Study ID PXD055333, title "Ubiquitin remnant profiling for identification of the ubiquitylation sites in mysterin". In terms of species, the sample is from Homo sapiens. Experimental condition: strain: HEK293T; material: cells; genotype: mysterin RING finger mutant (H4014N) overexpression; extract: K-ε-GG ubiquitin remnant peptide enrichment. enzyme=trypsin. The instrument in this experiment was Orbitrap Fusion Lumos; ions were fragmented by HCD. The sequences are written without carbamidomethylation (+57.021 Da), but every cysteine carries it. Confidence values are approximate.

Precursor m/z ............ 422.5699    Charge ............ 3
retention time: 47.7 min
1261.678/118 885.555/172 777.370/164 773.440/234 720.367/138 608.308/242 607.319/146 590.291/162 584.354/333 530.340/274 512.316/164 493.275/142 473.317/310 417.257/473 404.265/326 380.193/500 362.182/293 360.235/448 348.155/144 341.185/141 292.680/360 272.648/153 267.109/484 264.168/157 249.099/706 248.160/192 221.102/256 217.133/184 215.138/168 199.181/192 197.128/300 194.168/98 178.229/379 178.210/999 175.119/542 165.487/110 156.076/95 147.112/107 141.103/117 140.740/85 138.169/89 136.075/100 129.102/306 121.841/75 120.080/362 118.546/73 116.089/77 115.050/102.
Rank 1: EHLLDQLK(gg)R (prob. 0.99)
Formula: C54H92N18O17 | Error: -0.7 ppm | Share of listed intensity explained: 32% | Backbone bonds with an ion: 7 of 8 | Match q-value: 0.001 | Protein: Kinesin-like protein KIF11 (KIF11, P52732) | Position in protein: 945-953 | Species: Homo sapiens
Assigned peaks:
175.12: y1
249.10: b2-18
267.11: b2
362.18: b3-18
380.19: b3
417.26: y2
493.28: b4
530.34: y3
590.29: b5-18
608.31: b5